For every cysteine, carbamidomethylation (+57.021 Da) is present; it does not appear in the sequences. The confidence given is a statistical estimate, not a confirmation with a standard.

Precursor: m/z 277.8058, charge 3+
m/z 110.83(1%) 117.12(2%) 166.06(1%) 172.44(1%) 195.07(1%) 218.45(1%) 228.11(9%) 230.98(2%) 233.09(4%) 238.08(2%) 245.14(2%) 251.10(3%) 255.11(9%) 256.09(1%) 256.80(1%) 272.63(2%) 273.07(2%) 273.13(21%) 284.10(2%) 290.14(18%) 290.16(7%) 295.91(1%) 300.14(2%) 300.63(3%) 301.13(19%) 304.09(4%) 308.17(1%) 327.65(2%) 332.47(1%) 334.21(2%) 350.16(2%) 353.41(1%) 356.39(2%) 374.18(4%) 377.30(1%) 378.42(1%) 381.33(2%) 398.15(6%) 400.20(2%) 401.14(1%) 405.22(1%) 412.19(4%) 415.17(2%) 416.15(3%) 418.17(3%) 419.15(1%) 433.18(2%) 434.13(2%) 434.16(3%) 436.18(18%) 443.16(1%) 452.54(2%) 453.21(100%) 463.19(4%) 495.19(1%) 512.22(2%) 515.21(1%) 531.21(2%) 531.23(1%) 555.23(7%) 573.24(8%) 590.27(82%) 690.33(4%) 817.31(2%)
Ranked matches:
* AAVHYDR, probability 0.75
Ion assignments:
m/z 110.83(1%)(n/a) 117.12(2%)(n/a) 166.06(1%)(n/a) 172.44(1%)(n/a) 195.07(1%)(n/a) 218.45(1%)(n/a) 228.11(9%)(n/a) 230.98(2%)(n/a) 233.09(4%)(n/a) 238.08(2%)(n/a) 245.14(2%)(n/a) 251.10(3%)(n/a) 255.11(9%)(n/a) 256.09(1%)(n/a) 256.80(1%)(n/a) 272.63(2%)(n/a) 273.07(2%)(n/a) 273.13(21%)(n/a) 284.10(2%)(n/a) 290.14(18%)(y2) 290.16(7%)(n/a) 295.91(1%)(n/a) 300.14(2%)(n/a) 300.63(3%)(n/a) 301.13(19%)(n/a) 304.09(4%)(n/a) 308.17(1%)(internal AVH) 327.65(2%)(n/a) 332.47(1%)(n/a) 334.21(2%)(n/a) 350.16(2%)(n/a) 353.41(1%)(n/a) 356.39(2%)(n/a) 374.18(4%)(n/a) 377.30(1%)(n/a) 378.42(1%)(n/a) 381.33(2%)(n/a) 398.15(6%)(n/a) 400.20(2%)(internal VHY) 401.14(1%)(n/a) 405.22(1%)(n/a) 412.19(4%)(n/a) 415.17(2%)(n/a) 416.15(3%)(n/a) 418.17(3%)(n/a) 419.15(1%)(n/a) 433.18(2%)(n/a) 434.13(2%)(n/a) 434.16(3%)(n/a) 436.18(18%)(y3-NH3) 443.16(1%)(n/a) 452.54(2%)(n/a) 453.21(100%)(y3) 463.19(4%)(n/a) 495.19(1%)(n/a) 512.22(2%)(n/a) 515.21(1%)(n/a) 531.21(2%)(n/a) 531.23(1%)(n/a) 555.23(7%)(n/a) 573.24(8%)(y4-NH3) 590.27(82%)(y4) 690.33(4%)(n/a) 817.31(2%)(n/a)

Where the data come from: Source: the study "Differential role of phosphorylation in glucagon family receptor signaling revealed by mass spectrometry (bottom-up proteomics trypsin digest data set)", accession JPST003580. The sample is from Homo sapiens. Proteins were digested with trypsin.